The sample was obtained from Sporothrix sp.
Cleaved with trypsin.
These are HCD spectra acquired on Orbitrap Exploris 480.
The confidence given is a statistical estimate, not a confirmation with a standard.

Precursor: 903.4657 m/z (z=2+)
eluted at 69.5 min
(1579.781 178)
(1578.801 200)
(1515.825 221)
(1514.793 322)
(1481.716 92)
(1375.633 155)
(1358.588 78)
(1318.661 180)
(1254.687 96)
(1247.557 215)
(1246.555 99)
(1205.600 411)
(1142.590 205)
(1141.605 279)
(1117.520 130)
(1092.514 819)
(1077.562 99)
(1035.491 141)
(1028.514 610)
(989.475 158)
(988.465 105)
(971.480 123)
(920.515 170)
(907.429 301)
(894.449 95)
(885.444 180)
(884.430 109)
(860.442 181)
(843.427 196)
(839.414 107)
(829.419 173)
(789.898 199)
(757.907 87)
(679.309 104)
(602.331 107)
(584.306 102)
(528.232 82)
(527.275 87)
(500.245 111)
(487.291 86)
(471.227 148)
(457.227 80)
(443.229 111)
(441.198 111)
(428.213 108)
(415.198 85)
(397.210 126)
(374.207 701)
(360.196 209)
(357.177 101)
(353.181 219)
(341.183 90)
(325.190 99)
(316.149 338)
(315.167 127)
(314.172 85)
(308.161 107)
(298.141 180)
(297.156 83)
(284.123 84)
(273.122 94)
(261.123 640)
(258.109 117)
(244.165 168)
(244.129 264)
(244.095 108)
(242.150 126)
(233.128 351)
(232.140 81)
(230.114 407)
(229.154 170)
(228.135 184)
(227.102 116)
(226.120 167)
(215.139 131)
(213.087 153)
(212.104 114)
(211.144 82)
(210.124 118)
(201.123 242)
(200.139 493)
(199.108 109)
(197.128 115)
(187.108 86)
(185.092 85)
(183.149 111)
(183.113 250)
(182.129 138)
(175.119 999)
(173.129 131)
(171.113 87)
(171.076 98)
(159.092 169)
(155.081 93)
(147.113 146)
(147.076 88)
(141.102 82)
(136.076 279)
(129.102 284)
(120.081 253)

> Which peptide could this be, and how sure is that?
QVPYLIGQGGSAM[Oxidation]EALR [99%]

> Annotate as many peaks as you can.
136.076  imm Y
175.119  y1
200.139  a2
210.124  b2-H2O
228.135  b2
273.122  int. GGSA
308.161  b3-NH3
314.172  int. EAL
325.190  b3
374.207  int. PYL
471.227  b4-NH3
487.291  int. PYLI
584.306  b5-NH3
757.907  y15-CH4SO²⁺
789.898  y15²⁺
894.449  p-H2O²⁺
907.429  y9
1028.514  y11-CH4SO
1035.491  y10
1092.514  y11
1141.605  y12-CH4SO
1205.600  y12
1254.687  y13-CH4SO
1318.661  b13
1514.793  y15-CH4SO
1578.801  y15

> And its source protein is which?
K Homology domain-containing protein (SEUCBS140593_000394, A0ABP0APH2, Sporothrix eucalyptigena), residues 895 to 911; it is shared, with other genes numbering 2.

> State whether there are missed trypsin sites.
No missed sites.